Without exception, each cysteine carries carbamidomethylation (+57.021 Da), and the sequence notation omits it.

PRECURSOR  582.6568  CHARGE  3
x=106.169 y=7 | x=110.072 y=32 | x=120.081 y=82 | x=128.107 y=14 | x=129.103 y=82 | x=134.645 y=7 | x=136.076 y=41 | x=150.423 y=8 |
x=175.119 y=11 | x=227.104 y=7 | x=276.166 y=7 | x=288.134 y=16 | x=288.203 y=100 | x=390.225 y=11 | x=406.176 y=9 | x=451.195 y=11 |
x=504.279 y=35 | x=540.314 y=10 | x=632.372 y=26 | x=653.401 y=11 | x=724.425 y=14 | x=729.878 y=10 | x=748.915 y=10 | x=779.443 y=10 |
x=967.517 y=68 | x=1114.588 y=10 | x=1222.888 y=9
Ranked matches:
- [Acetyl]-LVREIAQDFKTDLR - 80%
- anything else - 20%
Fragment ions: 120.081 F immonium, 128.107 a1, 175.119 y1, 288.203 y2, 390.225 y6++, 504.279 y4, 540.314 b4, 632.372 y5, 653.401 b5, 724.425 b6, 729.878 b12++, 779.443 y6, 967.517 b8, 1114.588 b9

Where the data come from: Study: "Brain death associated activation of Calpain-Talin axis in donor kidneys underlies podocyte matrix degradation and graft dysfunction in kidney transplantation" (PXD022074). The material is from Homo sapiens. Sample conditions: run type: fraction series; material: kidney cortex biopsy, pooled; fraction: gel slice 22. Peptides were generated by digestion with trypsin. Spectrometer: Q Exactive HF.